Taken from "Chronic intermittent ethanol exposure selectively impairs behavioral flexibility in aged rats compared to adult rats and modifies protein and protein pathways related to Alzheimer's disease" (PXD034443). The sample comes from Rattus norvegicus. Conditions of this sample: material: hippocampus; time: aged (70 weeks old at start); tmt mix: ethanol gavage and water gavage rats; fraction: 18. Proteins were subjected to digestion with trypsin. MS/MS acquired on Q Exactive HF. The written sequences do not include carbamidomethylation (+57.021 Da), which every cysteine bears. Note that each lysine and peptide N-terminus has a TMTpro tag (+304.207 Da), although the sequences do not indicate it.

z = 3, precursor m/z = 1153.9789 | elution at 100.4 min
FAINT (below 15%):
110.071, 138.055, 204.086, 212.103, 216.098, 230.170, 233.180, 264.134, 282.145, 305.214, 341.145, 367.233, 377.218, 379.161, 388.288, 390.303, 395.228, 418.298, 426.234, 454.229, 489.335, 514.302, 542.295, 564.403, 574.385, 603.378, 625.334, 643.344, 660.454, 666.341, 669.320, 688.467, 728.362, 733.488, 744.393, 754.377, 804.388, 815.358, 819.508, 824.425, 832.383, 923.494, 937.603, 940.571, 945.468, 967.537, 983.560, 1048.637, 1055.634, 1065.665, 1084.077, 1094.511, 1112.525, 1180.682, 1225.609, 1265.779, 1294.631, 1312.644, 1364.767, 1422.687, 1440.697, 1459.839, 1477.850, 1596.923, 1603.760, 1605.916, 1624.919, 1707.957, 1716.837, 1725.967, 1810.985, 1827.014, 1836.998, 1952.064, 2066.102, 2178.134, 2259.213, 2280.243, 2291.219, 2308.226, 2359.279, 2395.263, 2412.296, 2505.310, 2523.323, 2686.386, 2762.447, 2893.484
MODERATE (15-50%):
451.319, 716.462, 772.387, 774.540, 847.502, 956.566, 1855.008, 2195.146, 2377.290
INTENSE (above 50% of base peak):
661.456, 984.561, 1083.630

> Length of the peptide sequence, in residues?
Its length is 25 residues.

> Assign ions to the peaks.
451.319 = y1, 564.403 = y2, 661.456 = y3, 774.540 = y4, 937.603 = y5, 1065.665 = y6, 1265.779 = y8, 1605.916 = y11, 2280.243 = y17, 2377.290 = y18, 418.298 = b1, 489.335 = b2, 603.378 = b3, 716.462 = b4, 847.502 = b5, 984.561 = b6, 1083.630 = b7, 1180.682 = b8, 1364.767 = b10, 1477.850 = b11, 1624.919 = b12, 1725.967 = b13, 1855.008 = b14, 1952.064 = b15, 2066.102 = b16, 2195.146 = b17, 2308.226 = b18, 2395.263 = b19, 2523.323 = b20, 2686.386 = b21, 1048.637 = y6-NH3, 2359.279 = y18-H2O, 967.537 = b6-NH3, 1459.839 = b11-H2O, 1707.957 = b13-H2O, 1836.998 = b14-H2O, 2178.134 = b17-NH3, 2291.219 = b18-NH3, 2505.310 = b20-H2O, 390.303 = a1, 688.467 = a4, 819.508 = a5, 956.566 = a6, 1055.634 = a7, 1596.923 = a12, 1827.014 = a14, 212.103 = int(PN), 216.098 = int(SQ), 264.134 = int(PPS-H2O), 282.145 = int(PPS), 341.145 = int(EPN), 379.161 = int(SQY), 395.228 = int(PPSL), 454.229 = int(PNEI), 542.295 = int(PPSLF), 643.344 = int(PPSLFT), 669.320 = int(PNEISQ), 110.071 = immonium H, 305.214 = intact tag

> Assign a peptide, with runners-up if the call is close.
  IANLMHVPPSLFTEPNEISQYLPIK (99%)